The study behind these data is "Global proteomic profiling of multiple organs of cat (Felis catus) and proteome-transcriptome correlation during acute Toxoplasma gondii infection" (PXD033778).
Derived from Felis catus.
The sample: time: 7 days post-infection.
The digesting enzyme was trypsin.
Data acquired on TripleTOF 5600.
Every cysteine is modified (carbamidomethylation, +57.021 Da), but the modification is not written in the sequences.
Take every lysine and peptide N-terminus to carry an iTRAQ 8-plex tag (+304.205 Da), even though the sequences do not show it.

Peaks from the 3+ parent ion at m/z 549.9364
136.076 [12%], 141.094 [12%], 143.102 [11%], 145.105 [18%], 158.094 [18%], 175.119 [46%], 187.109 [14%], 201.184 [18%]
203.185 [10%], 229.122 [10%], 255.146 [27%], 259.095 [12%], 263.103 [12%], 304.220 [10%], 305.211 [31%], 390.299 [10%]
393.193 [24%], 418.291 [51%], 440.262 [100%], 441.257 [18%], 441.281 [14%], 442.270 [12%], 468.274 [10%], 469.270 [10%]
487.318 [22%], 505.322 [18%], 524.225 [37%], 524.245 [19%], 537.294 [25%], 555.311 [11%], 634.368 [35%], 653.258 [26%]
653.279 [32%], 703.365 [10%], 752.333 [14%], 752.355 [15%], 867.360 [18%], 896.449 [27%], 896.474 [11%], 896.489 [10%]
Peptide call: LSEFDVEMSMR
Reliability: 99%
Precursor error: -4.7 ppm
Backbone bonds with an ion: 9 of 10
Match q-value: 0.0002
Precursor neutral mass: 1646.787 Da
Stretches of unproven order: S9-M10
Fragment assignments:
mz,ion
158.09,y1-NH3+
175.12,y1+
305.21,whole tag
390.30,a1+
393.19,y3+
418.29,b1+
487.32,b2-H2O+
505.32,b2+
524.23,y4+
634.37,b3+
653.28,y5+
752.33,y6+
867.36,y7+
896.47,b5+